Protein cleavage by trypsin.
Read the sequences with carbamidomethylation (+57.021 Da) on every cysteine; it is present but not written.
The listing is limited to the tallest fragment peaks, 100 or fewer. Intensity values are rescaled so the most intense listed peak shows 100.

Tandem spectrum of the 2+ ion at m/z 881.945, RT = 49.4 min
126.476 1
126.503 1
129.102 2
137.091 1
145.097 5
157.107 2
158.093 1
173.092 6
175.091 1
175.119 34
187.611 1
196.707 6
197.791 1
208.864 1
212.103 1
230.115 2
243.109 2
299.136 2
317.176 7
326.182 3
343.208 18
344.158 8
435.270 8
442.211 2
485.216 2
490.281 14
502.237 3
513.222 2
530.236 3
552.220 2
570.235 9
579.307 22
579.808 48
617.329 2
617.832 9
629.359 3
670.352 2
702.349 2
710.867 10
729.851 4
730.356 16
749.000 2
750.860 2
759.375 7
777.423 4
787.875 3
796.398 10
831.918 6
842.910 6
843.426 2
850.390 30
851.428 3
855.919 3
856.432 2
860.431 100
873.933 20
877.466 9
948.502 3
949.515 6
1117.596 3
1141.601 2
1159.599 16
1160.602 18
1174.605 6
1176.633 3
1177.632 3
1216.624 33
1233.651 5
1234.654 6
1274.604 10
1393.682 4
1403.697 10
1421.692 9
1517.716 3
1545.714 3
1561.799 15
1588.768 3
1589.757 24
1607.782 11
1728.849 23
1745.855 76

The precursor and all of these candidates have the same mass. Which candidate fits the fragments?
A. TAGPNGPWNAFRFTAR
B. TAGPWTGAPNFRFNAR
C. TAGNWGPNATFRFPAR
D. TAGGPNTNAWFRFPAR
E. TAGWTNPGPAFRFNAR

C = TAGNWGPNATFRFPAR. Matches among the b and y ions: 6 for A, 8 for B, 13 for C, 8 for D and 8 for E.

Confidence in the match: very high, 99%
Identified fragments:
175.119: y1
343.208: y3
490.281: y4
1176.633: y10
1233.651: y11
617.329: y11²⁺
173.092: b2
230.115: b3
344.158: b4
530.236: b5
1517.716: b14
759.375: b14²⁺
1588.768: b15
157.107: y1-H2O
158.093: y1-NH3
326.182: y3-NH3
629.359: y5-NH3
877.466: y7-NH3
948.502: y8-NH3
1159.599: y10-NH3
579.808: y10-H2O²⁺
1216.624: y11-NH3
212.103: b3-H2O
570.235: b6-NH3
750.860: b14-NH3²⁺
145.097: a2
243.109: int. AGN
1160.602: y10-NH3 isotope
1177.632: y10 isotope
1234.654: y11 isotope